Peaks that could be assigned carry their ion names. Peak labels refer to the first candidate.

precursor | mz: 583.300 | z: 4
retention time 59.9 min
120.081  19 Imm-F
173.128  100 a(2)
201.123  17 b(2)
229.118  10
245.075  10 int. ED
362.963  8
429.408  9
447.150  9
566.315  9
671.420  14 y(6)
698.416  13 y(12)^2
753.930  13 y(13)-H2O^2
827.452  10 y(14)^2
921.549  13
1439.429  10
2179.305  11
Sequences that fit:
#1 SIEDMTEEAFQKHIQALAIR, strong
Modifications: none
Calculated monoisotopic mass: 2329.1736 Da
Backbone bonds with an ion: 4 of 19
Protein: Insulin-degrading enzyme (IDE, P14735)
Position in protein: 873-892
Species: Homo sapiens
Order not fixed by the main ion series: S1-I2, E3-T6, A9-I14, Q15-R20

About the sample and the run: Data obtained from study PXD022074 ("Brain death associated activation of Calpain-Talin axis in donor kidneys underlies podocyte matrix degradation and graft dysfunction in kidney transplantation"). The sample derives from Homo sapiens. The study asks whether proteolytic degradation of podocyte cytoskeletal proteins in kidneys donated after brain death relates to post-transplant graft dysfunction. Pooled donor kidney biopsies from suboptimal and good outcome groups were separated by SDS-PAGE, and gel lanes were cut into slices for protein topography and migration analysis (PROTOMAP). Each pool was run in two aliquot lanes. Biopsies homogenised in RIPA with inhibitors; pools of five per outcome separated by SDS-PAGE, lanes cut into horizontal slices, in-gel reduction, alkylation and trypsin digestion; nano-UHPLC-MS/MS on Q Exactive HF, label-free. Sample details: run type: fraction series; material: kidney cortex biopsy, pooled; fraction: gel slice 07. Protease: trypsin. MS instrument: Q Exactive HF.